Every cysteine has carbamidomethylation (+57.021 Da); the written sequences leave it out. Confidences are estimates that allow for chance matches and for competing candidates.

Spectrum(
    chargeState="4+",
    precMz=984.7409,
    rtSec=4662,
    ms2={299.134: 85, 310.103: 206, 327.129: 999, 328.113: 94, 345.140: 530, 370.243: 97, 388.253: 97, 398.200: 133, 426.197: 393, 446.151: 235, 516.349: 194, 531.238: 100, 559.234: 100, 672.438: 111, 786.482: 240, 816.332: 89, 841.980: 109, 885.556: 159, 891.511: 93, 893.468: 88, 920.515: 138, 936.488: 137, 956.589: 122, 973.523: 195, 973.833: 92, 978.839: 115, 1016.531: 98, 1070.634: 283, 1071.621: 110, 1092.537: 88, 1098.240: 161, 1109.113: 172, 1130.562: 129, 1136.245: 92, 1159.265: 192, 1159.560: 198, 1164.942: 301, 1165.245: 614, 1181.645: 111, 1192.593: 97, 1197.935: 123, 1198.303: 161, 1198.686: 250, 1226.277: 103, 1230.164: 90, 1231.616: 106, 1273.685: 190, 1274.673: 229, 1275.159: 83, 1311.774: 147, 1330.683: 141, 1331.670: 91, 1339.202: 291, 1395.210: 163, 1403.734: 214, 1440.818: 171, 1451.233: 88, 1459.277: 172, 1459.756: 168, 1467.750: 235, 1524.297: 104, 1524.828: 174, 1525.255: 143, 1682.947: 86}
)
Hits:
1. DQTVSDNELQEMSNQGSKYVNKEIQNAVNGVKQIK - 99%
Precursor mass error: +0.4 ppm
Intensity explained: 59%
Protein: Clusterin (CLU, P10909)
Protein positions: 23-57
Organism: Homo sapiens
Measured neutral mass: 3934.934 Da
Stretches of unproven order: D1-Q2, V4-S5, D6-E8, N14-Q15, G16-Y19, N21-K22, G30-V31, Q33-K35
Fragment matches:
| m/z | ion |
|---|---|
| 327.129 | b3-H2O |
| 328.113 | b3-NH3 |
| 345.140 | b3 |
| 370.243 | y3-H2O |
| 388.253 | y3 |
| 426.197 | b4-H2O |
| 446.151 | int(SDNE) |
| 516.349 | y4 |
| 531.238 | b5 |
| 672.438 | y6 |
| 786.482 | y7 |
| 841.980 | y15^2+ |
| 885.556 | y8 |
| 891.511 | y16^2+ |
| 956.589 | y9 |
| 978.839 | y26^3+ |
| 1016.531 | y27^3+ |
| 1070.634 | y10 |
| 1109.113 | y20^2+ |
| 1181.645 | y11-NH3 |
| 1197.935 | y32^3+ |
| 1198.686 | y11 |
| 1230.164 | y22^2+ |
| 1231.616 | y33^3+ |
| 1273.685 | y23^2+ |
| 1311.774 | y12 |
| 1330.683 | y24-NH3^2+ |
| 1339.202 | y24^2+ |
| 1395.210 | y25-NH3^2+ |
| 1403.734 | y25^2+ |
| 1440.818 | y13 |
| 1467.750 | y26^2+ |
| 1524.297 | y27^2+ |
| 1682.947 | y15 |

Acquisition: The biological material was derived from Homo sapiens. Sample details: clinical group: rheumatoid arthritis; material: CD14+ monocytes; method: LC-MS/MS Q Exactive. Fragmentation method: HCD.